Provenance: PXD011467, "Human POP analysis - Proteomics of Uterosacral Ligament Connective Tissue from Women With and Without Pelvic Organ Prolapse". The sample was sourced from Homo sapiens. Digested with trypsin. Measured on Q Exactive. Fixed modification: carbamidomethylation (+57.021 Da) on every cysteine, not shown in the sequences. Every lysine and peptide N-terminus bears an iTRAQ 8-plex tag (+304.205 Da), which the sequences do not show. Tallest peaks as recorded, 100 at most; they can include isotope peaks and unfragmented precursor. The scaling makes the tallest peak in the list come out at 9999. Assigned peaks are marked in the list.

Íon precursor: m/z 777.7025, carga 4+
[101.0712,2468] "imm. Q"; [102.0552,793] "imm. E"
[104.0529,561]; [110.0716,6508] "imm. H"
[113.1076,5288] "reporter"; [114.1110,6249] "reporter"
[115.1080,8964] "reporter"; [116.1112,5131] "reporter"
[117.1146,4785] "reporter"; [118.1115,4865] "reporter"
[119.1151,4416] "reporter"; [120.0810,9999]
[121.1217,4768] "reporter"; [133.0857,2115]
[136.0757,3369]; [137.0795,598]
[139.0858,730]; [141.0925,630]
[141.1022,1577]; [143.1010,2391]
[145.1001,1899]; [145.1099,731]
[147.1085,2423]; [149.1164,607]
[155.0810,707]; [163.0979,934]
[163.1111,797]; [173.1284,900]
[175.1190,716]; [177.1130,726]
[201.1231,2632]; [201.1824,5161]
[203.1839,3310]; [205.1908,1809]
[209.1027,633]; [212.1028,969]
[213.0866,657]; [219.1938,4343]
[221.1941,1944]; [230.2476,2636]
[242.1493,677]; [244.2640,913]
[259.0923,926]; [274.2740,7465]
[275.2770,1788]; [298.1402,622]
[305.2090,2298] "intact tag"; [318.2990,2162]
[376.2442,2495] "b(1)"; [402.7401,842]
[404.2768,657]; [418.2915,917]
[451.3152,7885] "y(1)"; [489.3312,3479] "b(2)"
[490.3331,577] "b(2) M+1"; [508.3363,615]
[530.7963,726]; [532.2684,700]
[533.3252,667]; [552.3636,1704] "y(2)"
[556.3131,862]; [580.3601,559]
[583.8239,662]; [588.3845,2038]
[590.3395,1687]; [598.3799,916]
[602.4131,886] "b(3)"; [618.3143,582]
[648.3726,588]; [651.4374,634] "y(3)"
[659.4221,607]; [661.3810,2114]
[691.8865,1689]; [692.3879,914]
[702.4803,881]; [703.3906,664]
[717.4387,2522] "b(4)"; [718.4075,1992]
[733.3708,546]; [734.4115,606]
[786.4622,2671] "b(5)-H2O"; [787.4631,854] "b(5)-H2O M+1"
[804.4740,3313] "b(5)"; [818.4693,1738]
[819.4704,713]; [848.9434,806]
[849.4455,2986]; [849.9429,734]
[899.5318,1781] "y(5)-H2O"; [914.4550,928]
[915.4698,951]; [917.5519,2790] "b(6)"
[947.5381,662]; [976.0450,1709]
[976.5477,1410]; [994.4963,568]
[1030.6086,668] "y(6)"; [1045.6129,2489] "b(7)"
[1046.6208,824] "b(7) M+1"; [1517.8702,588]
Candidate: ALLDSLQLGPDSLTVHLIHEVTK, probability 99%
Calculated monoisotopic mass: 3106.7852 Da | Mass error: -1.4 ppm | Share of listed intensity explained: 46% | Bond coverage: 11 of 22 | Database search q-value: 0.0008 | Organism: Homo sapiens | Measured neutral mass: 3106.781 Da